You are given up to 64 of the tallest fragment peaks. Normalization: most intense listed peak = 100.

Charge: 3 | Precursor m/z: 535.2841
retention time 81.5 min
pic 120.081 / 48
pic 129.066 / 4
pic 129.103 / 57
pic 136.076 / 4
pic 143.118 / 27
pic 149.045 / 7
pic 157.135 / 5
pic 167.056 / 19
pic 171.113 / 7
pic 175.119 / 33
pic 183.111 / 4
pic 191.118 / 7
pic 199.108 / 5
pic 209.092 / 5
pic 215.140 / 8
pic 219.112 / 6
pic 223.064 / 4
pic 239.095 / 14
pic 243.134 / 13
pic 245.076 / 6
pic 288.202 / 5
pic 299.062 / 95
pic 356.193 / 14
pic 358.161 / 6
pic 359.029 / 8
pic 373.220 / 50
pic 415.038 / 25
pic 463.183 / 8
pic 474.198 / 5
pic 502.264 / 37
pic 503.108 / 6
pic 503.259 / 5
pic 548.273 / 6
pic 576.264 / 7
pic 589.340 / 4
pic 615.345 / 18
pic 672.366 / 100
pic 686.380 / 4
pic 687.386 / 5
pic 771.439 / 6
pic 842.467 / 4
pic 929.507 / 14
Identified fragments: {"y1": 175.119, "y3": 373.220, "y4": 502.264, "y5": 615.345, "y6": 672.366, "y7": 771.439, "y8": 842.467, "y9": 929.507, "b2": 219.112, "b4": 463.183, "b5": 576.264, "y3-NH3": 356.193, "a2": 191.118, "a5": 548.273, "internal AV-CO": 143.118, "internal AV": 171.113, "internal PT": 199.108, "internal EI-CO": 215.140, "internal EI": 243.134, "internal DE": 245.076, "internal DEI": 358.161, "F immonium": 120.081}
Proposed peptides: {"FADEIVSAVGIEPTR": 0.99}
PTMs: none
Elemental formula: C71H114N18O24
Calculated mass: 1602.8253 Da
Error: +3.2 ppm
Matched intensity: 60%
Cleavages seen: 11 of 14
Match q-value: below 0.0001
Species: Paracoccus denitrificans

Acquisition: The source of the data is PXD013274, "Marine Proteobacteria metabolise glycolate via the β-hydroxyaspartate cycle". Origin (species): Paracoccus denitrificans PD1222. The proteins had been digested by trypsin. The peptides were measured on Q Exactive.